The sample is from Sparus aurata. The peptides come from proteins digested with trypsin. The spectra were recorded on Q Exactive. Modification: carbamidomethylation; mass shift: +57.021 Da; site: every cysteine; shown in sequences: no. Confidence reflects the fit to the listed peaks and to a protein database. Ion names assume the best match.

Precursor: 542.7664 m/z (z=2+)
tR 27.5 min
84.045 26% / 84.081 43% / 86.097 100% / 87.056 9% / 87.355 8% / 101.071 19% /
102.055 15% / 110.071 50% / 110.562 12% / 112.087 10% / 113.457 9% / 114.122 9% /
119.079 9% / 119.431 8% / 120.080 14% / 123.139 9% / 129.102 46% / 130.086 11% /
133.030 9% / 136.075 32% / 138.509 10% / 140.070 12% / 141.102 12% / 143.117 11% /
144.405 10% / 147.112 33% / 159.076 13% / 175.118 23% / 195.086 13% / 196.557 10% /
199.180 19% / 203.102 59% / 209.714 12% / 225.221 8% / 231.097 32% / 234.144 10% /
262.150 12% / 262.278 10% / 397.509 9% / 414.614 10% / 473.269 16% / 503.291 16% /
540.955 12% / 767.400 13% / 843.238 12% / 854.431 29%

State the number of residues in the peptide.
It contains 9 residues.

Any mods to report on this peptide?
Modifications to report: none.

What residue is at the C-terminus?
R (arginine).

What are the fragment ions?
86.097 Imm-L/I
203.102 a2
231.097 b2
136.075 Imm-Y
854.431 y7
84.045 Imm-E-18
175.118 y1
101.071 Imm-Q
503.291 y4
102.055 Imm-E
767.400 y6
262.150 y2
112.087 Imm-R-17

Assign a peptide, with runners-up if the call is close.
{"TESTYQLSR": "99%"}

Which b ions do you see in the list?
b2.

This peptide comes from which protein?
Syntaxin binding protein 2 (STXBP2, A0A671X9Q9), residues 491 to 499.